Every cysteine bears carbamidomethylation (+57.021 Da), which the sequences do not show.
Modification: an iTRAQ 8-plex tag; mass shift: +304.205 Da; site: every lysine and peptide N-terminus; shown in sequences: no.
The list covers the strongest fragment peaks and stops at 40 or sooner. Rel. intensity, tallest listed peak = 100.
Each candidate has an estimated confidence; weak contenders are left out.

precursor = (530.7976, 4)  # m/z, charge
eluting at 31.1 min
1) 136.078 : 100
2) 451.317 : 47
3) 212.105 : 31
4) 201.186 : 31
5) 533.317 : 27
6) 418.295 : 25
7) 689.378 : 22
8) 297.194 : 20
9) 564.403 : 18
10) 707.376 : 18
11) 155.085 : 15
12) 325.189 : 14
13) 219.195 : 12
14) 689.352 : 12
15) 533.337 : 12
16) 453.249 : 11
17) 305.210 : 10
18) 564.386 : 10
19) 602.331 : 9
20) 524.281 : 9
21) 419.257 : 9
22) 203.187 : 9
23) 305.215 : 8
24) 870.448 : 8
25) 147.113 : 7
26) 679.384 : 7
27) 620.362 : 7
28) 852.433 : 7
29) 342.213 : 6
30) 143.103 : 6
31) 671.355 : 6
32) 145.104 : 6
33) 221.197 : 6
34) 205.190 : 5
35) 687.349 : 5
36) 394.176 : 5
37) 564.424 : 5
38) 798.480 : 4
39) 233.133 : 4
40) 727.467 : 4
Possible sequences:
1. LDSSYPGGLQAYIK	0.99
PTMs: only the fixed ones
Elemental formula: C83[13C]14H154N22[15N]2O28
Mass error: -7.6 ppm
Intensity explained: 52%
Bonds covered: 8 of 13
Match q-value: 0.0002
Precursor neutral mass: 2119.161 Da
Residues the ladder does not order: P6-A11
What each peak is: imm. Y (136.08), whole tag (305.21), b1 (418.30), y1 (451.32), int PGGLQA (524.28), b2 (533.32), y2 (564.40), b3 (620.36), b4-H2O (689.38), b4 (707.38), y3 (727.47), b5-H2O (852.43), b5 (870.45)

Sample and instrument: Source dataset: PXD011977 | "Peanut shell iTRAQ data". Material from Arachis hypogaea was analysed. Recorded for this sample: run type: fraction series; material: shell; extract: high-pH reversed-phase peptide fraction; itraq channels: mixed treatment conditions. The peptides come from proteins digested with trypsin. For these measurements the instrument was TripleTOF 5600.